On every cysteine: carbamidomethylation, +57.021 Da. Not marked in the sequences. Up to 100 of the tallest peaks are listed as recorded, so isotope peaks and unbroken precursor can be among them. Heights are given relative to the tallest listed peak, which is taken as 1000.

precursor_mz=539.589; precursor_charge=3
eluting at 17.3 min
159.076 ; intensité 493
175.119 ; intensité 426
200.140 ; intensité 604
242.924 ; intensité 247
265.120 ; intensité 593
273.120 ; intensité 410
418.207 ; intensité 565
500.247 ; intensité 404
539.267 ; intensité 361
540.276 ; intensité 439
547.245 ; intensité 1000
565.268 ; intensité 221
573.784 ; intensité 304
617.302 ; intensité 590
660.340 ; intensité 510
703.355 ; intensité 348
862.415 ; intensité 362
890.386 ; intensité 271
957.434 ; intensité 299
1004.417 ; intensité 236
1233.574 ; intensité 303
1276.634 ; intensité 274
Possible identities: {"KNEQINDDLENER": 0.99}
Backbone bonds with an ion: 7 of 12
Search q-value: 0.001
Fragment assignments: 175.119 = y1 | 418.207 = y3 | 547.245 = y4 | 660.340 = y5 | 890.386 = y7 | 1004.417 = y8 | 500.247 = b4 | 957.434 = b8 | 265.120 = y4-H2O^2

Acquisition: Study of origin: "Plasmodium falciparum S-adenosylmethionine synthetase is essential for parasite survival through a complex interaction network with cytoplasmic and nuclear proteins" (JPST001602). Conditions of this sample: organism: Plasmodium falciparum; strain: NF54; extract: streptavidin pull-down of biotinylated proteins; method: nanoLC-MS/MS Orbitrap Exploris 480 DDA positive mode. The enzyme used for digestion was trypsin. How were the ions fragmented? By HCD.